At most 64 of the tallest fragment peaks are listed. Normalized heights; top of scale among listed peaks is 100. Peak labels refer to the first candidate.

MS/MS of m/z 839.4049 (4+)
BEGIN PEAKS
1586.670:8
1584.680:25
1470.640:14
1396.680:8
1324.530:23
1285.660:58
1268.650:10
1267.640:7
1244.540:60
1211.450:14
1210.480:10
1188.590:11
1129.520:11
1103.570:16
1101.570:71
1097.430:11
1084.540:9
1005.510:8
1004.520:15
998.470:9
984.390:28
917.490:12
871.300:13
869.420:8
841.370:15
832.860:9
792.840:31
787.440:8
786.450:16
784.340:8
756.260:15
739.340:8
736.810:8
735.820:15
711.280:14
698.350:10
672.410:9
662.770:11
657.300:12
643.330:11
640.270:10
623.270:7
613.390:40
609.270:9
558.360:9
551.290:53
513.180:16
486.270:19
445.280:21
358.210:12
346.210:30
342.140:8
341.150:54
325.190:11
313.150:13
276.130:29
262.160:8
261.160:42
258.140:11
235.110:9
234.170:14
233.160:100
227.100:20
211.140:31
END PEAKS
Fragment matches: y3 at 346.210 | y4 at 445.280 | y5 at 558.360 | y6 at 672.410 | y7 at 786.450 | y8 at 917.490 | y9 at 1004.520 | y10 at 1101.570 | y10^2 at 551.290 | y11 at 1188.590 | y12 at 1285.660 | y12^2 at 643.330 | b2 at 261.160 | b7 at 869.420 | b8 at 998.470 | b9 at 1129.520 | b10 at 1244.540 | b12 at 1470.640 | b12^2 at 735.820 | b13 at 1584.680 | b13^2 at 792.840 | b14^2 at 841.370 | y2-NH3 at 258.140 | y10-NH3 at 1084.540 | y12-H2O at 1267.640 | y12-NH3 at 1268.650 | y13-NH3 at 1396.680 | y13-H2O^2 at 698.350 | b13-NH3^2 at 784.340 | b14-NH3^2 at 832.860 | int QPS at 313.150 | int NPL at 325.190 | int PLF at 358.210 | int PLFQ at 486.270 | int HEMD at 513.180 | int PSMNNL at 657.300
Proposed peptide: FILDGWHEMDPENPLFQPSPSMNNLVAQK (almost certain, 99%)
Mass error: +1.7 ppm
Intensity explained: 57%
Observed mass: 3353.590 Da
Stretches of unproven order: F1-I2, L3-H7, P11-E12, L15-Q17, A27-K29

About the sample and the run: The sample was obtained from Rattus norvegicus. Digested with trypsin. Recorded on Q Exactive HF-X.